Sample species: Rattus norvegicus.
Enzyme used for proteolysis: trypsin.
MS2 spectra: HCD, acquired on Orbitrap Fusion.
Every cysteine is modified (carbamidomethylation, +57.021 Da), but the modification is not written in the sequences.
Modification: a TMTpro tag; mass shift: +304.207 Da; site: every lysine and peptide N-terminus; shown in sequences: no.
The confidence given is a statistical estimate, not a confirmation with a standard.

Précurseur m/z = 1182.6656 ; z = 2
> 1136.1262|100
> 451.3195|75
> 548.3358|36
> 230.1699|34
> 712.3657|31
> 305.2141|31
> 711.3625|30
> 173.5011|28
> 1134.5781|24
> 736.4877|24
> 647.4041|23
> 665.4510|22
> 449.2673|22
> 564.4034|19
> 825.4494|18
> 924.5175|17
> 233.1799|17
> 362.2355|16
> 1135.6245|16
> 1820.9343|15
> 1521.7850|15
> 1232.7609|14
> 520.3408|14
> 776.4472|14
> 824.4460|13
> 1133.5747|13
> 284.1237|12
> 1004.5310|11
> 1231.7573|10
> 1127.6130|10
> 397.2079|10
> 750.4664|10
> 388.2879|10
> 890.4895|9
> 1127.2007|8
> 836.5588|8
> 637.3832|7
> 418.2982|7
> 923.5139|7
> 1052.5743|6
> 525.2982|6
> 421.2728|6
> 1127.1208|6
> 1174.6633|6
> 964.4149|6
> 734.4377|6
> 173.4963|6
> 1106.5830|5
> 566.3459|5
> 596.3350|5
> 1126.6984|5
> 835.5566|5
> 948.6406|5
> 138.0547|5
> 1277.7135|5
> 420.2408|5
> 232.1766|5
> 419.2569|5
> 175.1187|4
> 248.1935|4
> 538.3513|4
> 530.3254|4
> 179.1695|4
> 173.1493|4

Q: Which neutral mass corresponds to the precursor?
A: In daltons, 2363.317, from (m/z − 1.00728) × 2.

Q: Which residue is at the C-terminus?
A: K, lysine.

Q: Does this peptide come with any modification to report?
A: The answer is no.

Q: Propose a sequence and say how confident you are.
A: GSVVENNEPGELVATLK - 0.99

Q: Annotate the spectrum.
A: EPG internal at 284.1237, tag ion at 305.2141, b_1 at 362.2355, PGEL internal at 397.2079, a_2 at 421.2728, b_2 at 449.2673, y_1 at 451.3195, a_3 at 520.3408, b_3-H2O at 530.3254, b_3 at 548.3358, y_2 at 564.4034, b_4 at 647.4041, y_3 at 665.4510, y_4 at 736.4877, b_5 at 776.4472, y_5 at 835.5566, b_6 at 890.4895, y_6 at 948.6406, b_7 at 1004.5310, b_8 at 1133.5747, y_9 at 1231.7573, y_9 iso1 at 1232.7609

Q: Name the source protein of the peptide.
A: Protocadherin Fat 2 (Fat2, O88277), residues 2915 to 2931 (shared; other genes: 1).

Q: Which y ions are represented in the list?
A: y1, y2, y3, y4, y5, y6 and y9.

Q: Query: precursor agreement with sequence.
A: Calculation gives m/z 1182.6669, hence an error of -1.1 ppm.